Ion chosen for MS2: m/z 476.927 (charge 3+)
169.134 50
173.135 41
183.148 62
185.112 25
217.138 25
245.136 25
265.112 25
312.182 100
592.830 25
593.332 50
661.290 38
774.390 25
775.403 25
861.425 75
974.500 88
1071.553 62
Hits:
#1 LMLPISLSFDHR | 99%
Mods: none
Bond coverage: 6 of 11
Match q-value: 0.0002
Protein: Dihydrolipoyllysine-residue acetyltransferase component of pyruvate dehydrogenase complex (aceF, P06959)
Location: 593-604
Protein's organism: Escherichia coli
Fragment matches: [(217.138, "a2"), (245.136, "b2"), (312.182, "y2"), (592.830, "y10 2+"), (774.390, "y6"), (861.425, "y7"), (974.500, "y8"), (1071.553, "y9")]

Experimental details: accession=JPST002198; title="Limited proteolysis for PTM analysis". The proteins were cleaved with trypsin. The instrument used was TripleTOF 5600.